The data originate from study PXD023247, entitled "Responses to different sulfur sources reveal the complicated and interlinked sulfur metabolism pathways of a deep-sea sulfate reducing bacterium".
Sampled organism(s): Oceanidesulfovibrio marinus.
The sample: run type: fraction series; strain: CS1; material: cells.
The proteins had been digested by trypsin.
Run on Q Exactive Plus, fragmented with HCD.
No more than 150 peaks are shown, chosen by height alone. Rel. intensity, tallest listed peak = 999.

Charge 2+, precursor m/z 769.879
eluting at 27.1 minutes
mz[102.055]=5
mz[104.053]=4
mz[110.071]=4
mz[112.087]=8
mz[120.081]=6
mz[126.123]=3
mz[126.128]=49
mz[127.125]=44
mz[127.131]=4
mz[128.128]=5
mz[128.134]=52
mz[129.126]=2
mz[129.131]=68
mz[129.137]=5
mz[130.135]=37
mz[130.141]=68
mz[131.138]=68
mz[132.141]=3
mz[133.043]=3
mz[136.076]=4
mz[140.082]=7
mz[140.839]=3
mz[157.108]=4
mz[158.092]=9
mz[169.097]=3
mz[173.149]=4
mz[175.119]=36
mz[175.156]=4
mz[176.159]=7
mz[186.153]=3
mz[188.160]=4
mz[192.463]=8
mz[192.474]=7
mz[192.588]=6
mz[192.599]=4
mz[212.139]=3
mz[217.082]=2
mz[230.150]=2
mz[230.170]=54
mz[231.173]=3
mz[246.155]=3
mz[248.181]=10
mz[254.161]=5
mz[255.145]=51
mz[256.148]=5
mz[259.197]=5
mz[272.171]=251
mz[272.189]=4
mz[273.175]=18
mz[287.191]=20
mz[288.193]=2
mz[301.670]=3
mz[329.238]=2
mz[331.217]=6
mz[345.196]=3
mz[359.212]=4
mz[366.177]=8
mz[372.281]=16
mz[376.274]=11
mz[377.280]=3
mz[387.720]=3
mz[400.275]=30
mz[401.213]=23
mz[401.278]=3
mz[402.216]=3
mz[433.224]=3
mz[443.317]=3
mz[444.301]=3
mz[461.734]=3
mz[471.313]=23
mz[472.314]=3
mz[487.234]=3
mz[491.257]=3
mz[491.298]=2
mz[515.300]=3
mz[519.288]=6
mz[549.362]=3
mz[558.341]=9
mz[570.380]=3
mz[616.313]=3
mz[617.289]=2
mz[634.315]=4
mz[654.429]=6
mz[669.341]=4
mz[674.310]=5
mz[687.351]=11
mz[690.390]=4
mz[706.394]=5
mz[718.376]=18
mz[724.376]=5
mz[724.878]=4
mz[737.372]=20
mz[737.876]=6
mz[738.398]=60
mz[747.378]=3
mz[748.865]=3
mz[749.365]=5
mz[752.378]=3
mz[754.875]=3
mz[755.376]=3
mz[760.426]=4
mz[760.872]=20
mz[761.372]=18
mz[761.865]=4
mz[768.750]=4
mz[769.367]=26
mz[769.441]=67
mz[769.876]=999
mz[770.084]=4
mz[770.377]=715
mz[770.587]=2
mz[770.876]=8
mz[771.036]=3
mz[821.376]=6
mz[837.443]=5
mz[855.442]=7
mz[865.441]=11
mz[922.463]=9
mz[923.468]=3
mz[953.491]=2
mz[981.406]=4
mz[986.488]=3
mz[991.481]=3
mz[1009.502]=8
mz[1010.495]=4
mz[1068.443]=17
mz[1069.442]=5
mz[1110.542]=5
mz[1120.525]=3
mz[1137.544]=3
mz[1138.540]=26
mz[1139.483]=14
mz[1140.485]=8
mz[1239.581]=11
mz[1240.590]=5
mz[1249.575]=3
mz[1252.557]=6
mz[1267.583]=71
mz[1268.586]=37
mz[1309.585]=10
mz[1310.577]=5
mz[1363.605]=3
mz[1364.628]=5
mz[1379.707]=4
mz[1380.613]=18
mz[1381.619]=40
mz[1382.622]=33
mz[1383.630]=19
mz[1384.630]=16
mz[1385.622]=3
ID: [TMT6plex]-GLASC[Carbamidomethyl]FGSEEPR
Probability correct: 0.99
Not ruled out: -
Modified residues: a TMT 6/10/11-plex tag on the N-terminus and carbamidomethylation on C5 | Monoisotopic mass: 1537.7398 Da | Intensity explained: 84% | Protein match: Metal ABC transporter ATP-binding protein (DQK91_17455, A0A6P1ZFS0) | Residues: 245-256 | Taxon: Oceanidesulfovibrio marinus | Observed mass: 1537.743 Da
Annotated peaks: 102.055 E immonium | 112.087 R-NH3 immonium | 120.081 F immonium | 126.123 reporter ion | 126.128 reporter ion | 127.125 reporter ion | 127.131 reporter ion | 128.128 reporter ion | 128.134 reporter ion | 129.126 reporter ion | 129.131 reporter ion | 129.137 reporter ion | 130.135 reporter ion | 130.141 reporter ion | 131.138 reporter ion | 132.141 reporter ion 13C | 133.043 C(cam) immonium | 157.108 y1-H2O | 158.092 y1-NH3 | 175.119 y1 | 217.082 SE internal | 230.170 whole tag | 231.173 whole tag 13C | 254.161 y2-H2O | 255.145 y2-NH3 | 256.148 y2-NH3 13C | 259.197 a1 | 272.171 y2 | 273.175 y2 13C | 287.191 b1 | 288.193 b1 13C | 372.281 a2 | 400.275 b2 | 401.213 y3 | 401.278 b2 13C | 402.216 y3 13C | 443.317 a3 | 471.313 b3 | 472.314 b3 13C | 558.341 b4 | 617.289 y5 | 674.310 y6 | 718.376 b5 | 760.872 prec-H2O^2 | 761.372 prec-H2O^2 13C | 769.876 prec^2 | 770.377 prec^2 13C | 770.876 prec^2 13C2 | 821.376 y7 | 837.443 a6 | 865.441 b6 | 922.463 b7 | 923.468 b7 13C | 981.406 y8 | 991.481 b8-H2O | 1009.502 b8 | 1068.443 y9 | 1069.442 y9 13C | 1110.542 a9 | 1120.525 b9-H2O | 1138.540 b9 | 1139.483 y10 | 1140.485 y10 13C | 1239.581 a10 | 1240.590 a10 13C | 1249.575 b10-H2O | 1252.557 y11 | 1267.583 b10 | 1268.586 b10 13C | 1364.628 b11